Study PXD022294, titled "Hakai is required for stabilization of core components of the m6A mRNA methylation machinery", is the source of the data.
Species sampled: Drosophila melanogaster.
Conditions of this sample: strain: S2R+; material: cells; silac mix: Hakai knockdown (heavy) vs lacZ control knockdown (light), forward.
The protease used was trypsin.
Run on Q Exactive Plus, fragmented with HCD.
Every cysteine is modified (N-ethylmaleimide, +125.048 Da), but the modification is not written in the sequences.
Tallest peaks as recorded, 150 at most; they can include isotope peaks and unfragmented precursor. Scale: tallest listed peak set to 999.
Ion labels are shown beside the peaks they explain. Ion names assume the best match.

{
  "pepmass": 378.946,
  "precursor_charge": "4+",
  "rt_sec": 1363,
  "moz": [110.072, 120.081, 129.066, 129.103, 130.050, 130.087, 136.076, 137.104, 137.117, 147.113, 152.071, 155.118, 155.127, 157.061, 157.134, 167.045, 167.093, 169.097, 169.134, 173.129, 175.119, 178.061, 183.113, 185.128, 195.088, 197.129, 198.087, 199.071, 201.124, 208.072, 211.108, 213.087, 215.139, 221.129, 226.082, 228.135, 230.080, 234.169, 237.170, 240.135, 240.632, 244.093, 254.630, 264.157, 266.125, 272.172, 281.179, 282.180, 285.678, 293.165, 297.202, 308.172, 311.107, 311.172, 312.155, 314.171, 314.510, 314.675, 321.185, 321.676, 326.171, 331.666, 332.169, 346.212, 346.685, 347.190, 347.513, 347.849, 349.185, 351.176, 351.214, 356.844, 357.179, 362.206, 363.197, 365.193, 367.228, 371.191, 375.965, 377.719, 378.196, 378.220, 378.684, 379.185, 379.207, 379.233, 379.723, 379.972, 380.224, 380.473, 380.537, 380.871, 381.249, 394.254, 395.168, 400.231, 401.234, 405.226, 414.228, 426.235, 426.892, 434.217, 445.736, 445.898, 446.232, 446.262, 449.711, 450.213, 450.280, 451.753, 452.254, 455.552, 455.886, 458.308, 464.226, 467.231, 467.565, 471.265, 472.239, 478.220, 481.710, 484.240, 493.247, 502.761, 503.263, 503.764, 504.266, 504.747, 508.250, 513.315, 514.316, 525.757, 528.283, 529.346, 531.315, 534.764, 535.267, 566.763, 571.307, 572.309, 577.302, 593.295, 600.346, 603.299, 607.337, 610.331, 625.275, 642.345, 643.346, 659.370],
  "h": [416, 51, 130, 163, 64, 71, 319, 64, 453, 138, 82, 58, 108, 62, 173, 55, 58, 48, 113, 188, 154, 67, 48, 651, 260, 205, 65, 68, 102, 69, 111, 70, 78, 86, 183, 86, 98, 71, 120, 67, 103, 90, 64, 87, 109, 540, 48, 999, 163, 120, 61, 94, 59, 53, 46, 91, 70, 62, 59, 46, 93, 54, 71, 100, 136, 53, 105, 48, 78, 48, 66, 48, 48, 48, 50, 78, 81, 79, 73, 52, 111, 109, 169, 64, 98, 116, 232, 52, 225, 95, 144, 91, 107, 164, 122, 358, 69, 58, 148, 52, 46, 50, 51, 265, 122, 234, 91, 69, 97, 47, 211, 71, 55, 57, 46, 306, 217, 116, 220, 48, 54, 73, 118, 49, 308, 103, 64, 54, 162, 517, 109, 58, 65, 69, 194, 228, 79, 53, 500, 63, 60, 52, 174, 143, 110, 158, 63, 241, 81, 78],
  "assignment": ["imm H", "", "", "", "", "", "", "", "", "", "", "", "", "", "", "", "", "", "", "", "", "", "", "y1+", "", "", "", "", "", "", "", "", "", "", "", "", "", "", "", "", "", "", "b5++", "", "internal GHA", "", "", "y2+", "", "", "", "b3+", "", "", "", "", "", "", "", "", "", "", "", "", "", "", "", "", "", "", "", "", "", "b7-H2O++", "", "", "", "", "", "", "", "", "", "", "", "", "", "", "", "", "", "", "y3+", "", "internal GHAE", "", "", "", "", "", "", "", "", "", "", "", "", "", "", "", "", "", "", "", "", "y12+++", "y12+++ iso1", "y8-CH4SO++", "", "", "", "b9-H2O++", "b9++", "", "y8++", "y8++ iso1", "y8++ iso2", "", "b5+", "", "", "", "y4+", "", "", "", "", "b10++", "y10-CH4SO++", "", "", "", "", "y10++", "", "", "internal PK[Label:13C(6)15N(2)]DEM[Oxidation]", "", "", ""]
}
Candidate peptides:
#1 LGHAEPK[Label:13C(6)15N(2)]DEM[Oxidation]VPR[Label:13C(6)15N(4)] (0.99)
Mods: a heavy SILAC label on K7, oxidation on M10 and a heavy SILAC label on R13; Calculated monoisotopic mass: 1511.7521 Da; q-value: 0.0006; Source protein: CG9135 protein (Dmel\CG9135, Q9VMI5); Position in protein: 329-341